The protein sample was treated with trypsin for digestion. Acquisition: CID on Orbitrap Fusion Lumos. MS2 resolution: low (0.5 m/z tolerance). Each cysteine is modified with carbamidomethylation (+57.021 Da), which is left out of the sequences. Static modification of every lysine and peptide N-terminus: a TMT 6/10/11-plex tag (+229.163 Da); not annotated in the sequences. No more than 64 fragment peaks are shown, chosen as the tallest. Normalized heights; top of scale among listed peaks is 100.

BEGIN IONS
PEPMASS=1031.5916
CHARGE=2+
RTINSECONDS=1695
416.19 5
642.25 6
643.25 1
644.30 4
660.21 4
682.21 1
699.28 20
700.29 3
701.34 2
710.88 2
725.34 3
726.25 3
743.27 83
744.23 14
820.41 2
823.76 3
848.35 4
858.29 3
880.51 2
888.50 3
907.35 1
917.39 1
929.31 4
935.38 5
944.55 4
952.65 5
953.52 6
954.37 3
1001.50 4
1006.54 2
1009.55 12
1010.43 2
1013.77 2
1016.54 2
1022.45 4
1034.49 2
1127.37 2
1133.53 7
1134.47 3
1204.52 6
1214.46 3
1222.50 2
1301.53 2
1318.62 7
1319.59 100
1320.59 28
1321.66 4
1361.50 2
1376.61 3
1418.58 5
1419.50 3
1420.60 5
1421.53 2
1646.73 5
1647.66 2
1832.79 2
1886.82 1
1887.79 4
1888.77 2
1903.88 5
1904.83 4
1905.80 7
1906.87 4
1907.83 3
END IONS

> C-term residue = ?
Arginine, i.e. R.

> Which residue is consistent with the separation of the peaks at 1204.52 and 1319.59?
Observed difference: 115.07. Matching residue: aspartate (D). Residue mass: 115.03.

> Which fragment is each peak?
y3 +LQR at 416.19 | y5 +PE at 642.25 | y6 +T at 743.27 | y7 +D at 858.29 | y8 +A at 929.31 | y11 +SVV at 1214.46 | y13 +GF at 1418.58 | y14(2+) +K at 888.50 | b2 +GK at 644.30 | b3 +G at 701.34 | b4 +F at 848.35 | b5 +S at 935.38 | b6 +V at 1034.49 | b7 +V at 1133.53 | b8 +A at 1204.52 | b9 +D at 1319.59 | b9(2+) at 660.21 | b10 +T at 1420.60 | b12 +PE at 1646.73 | b12(2+) at 823.76 | b14 +LQ at 1887.79 | y6-H2O at 725.34 | b5-H2O at 917.39 | b6-H2O at 1016.54 | a6 at 1006.54 | precursor-H2O(2+) at 1022.45 | y5 M+1 at 643.25 | y6 M+1 at 744.23 | b7 M+1 at 1134.47 | b9 M+1 at 1320.59 | y13 M+1 at 1419.50 | b10 M+1 at 1421.53 | b12 M+1 at 1647.66 | b14 M+1 at 1888.77

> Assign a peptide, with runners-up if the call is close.
  GKGFSVVADTPELQR: 0.99

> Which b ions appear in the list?
b2, b3, b4, b5, b6, b7, b8, b9, b10, b12 and b14.